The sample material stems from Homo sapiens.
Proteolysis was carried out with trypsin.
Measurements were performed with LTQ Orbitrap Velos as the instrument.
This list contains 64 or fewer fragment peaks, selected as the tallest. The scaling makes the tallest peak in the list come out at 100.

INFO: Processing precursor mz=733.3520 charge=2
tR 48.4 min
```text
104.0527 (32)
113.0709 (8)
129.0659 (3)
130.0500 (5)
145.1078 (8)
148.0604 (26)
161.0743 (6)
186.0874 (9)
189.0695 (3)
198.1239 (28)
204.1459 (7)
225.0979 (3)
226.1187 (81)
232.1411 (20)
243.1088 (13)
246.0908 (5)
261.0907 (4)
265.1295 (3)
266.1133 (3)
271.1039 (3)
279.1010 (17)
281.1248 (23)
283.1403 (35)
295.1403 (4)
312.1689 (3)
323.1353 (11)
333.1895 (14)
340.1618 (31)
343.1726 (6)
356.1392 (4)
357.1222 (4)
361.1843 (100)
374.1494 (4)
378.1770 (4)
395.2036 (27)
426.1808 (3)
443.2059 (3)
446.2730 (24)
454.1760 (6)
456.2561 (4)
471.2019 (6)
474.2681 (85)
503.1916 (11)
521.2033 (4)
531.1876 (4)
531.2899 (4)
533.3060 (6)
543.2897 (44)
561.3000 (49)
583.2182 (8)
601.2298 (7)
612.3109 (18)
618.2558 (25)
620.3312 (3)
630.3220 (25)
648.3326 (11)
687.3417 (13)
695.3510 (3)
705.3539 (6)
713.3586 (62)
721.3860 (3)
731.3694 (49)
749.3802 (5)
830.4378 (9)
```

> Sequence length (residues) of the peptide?
A total of 13 residues.

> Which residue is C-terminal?
Glutamate, i.e. E.

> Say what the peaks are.
148.06 [y1], 279.10 [y2], 521.20 [y5], 618.26 [y6], 232.14 [b1], 361.18 [b2], 474.27 [b3], 561.30 [b4], 648.33 [b5], 749.38 [b6], 130.05 [y1-H2O], 261.09 [y2-H2O], 503.19 [y5-H2O], 601.23 [y6-NH3], 343.17 [b2-H2O], 456.26 [b3-H2O], 543.29 [b4-H2O], 630.32 [b5-H2O], 731.37 [b6-H2O], 830.44 [b7-H2O], 204.15 [a1], 333.19 [a2], 446.27 [a3], 533.31 [a4], 721.39 [a6], 161.07 [int GM-CO], 186.09 [int QG], 189.07 [int GM], 198.12 [int PQ-CO], 226.12 [int PQ], 243.11 [int QGG], 246.09 [int GGM], 283.14 [int PQG], 340.16 [int PQGG], 374.15 [int QGGM], 471.20 [int PQGGM], 104.05 [M immonium], 145.11 [whole tag]

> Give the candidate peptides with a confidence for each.
1) (itraq4)-SEISSTVPQGGME	high, 99%

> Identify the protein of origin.
Pre-rRNA-processing protein TSR1 homolog (TSR1, Q2NL82), residues 792 to 804.

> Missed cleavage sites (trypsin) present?
Zero.

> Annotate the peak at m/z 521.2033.
Peak at m/z 521.2033, assigned y5: the last 5 residues (QGGME), charge 1+.

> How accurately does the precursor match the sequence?
Error in ppm: +0.4 (calculated m/z 733.3517).